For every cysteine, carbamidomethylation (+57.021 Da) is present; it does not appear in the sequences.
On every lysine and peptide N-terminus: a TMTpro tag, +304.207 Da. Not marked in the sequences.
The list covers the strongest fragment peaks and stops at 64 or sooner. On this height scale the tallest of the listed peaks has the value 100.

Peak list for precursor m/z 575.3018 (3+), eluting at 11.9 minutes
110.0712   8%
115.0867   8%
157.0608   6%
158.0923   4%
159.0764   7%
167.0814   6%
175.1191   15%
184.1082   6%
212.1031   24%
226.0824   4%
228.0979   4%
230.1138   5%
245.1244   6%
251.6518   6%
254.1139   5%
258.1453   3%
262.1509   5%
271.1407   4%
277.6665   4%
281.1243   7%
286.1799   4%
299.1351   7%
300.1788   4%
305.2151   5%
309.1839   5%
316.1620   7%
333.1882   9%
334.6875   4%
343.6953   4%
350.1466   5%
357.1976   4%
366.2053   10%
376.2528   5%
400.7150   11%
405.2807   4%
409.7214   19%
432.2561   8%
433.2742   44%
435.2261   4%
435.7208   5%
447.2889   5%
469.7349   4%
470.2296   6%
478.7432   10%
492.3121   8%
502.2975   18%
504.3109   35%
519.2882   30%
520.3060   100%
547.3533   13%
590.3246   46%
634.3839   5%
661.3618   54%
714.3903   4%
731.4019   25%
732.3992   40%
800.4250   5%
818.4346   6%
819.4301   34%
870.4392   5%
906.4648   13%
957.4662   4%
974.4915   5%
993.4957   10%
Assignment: QSPNSSSAAASVASR
Confidence: firm, 99%
Next best: -
Molecular formula: C63[13C]7H119N21[15N]2O27
Matched intensity: 72%
Bond coverage: 13 of 14
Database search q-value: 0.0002
Protein match: Probable E3 ubiquitin-protein ligase IRF2BPL (IRF2BPL, Q9H1B7)
Protein's organism: Homo sapiens
Precursor neutral mass: 1722.884 Da
Order taken from the database: P3-N4
Peak labels: {"175.1191": "y1+", "262.1509": "y2+", "333.1882": "y3+", "432.2561": "y4+", "519.2882": "y5+", "590.3246": "y6+", "661.3618": "y7+", "732.3992": "y8+", "819.4301": "y9+", "906.4648": "y10+", "993.4957": "y11+", "433.2742": "b1+", "520.3060": "b2+", "731.4019": "b4+", "818.4346": "b5+", "158.0923": "y1-NH3+", "245.1244": "y2-NH3+", "316.1620": "y3-NH3+", "714.3903": "y8-H2O+", "502.2975": "b2-H2O+", "800.4250": "b5-H2O+", "974.4915": "b7-H2O+", "405.2807": "a1+", "492.3121": "a2+", "159.0764": "SA internal", "184.1082": "PN-CO internal", "212.1031": "PN internal", "230.1138": "SAA internal", "258.1453": "ASV internal", "281.1243": "SPN-H2O internal", "299.1351": "SPN internal", "305.2151": "tag ion"}

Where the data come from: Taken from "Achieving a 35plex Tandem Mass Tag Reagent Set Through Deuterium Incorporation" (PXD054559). The sample was sourced from Homo sapiens. Conditions of this sample: material: cells. The enzyme used for digestion was trypsin. The experiment used HCD for fragmentation.